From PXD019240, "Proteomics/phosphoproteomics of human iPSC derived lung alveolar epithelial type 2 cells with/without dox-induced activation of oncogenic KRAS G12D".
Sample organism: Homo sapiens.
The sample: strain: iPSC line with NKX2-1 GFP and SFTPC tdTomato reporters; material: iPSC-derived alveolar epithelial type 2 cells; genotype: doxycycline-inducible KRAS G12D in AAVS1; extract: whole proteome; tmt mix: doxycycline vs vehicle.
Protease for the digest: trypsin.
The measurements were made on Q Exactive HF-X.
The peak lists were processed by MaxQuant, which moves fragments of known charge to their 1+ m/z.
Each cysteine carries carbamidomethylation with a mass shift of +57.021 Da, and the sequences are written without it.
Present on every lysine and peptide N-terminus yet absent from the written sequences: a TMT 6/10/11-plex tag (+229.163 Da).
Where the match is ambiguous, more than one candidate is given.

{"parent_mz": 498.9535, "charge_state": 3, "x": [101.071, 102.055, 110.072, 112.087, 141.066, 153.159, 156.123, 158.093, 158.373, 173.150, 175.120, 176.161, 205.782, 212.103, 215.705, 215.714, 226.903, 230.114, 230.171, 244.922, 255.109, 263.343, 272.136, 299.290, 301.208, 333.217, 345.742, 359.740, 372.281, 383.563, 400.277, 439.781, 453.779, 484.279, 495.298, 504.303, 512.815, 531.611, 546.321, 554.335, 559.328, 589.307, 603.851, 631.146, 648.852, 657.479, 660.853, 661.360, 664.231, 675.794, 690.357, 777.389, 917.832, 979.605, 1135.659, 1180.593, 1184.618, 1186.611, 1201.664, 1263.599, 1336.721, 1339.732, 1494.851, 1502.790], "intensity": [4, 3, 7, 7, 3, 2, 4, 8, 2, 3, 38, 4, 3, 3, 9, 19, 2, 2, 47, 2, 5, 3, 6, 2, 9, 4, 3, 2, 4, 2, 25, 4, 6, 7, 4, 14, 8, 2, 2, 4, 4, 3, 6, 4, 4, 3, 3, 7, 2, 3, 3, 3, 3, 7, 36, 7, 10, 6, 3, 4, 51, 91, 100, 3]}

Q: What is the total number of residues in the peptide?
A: The peptide is 9 residues long.

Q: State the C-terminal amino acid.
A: Arginine, i.e. R.

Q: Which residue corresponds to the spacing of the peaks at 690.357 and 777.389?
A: The gap is 87.032, which matches serine (S), residue mass 87.032.

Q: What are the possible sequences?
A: MKSTTQANR, near certain

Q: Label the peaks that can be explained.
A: 101.071: Q immonium; 112.087: R-NH3 immonium; 158.093: y1-NH3; 175.120: y1; 230.171: cleaved tag; 272.136: y2-NH3; 333.217: a1; 359.740: b2 2+; 453.779: b4 2+; 495.298: b5-H2O 2+; 504.303: b5 2+; 559.328: b6-H2O 2+; 589.307: y5; 603.851: b7 2+; 690.357: y6; 777.389: y7; 1135.659: b6; 1494.851: prec

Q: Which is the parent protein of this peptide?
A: General transcription factor II-I (GTF2I, P78347), residues 93 to 101.

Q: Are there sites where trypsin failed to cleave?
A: n = 1; after K2.

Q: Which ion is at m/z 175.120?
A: What appears at m/z 175.120 is y1, namely the last residue (R), charge 1+.

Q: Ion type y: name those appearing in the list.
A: y1, y5, y6 and y7.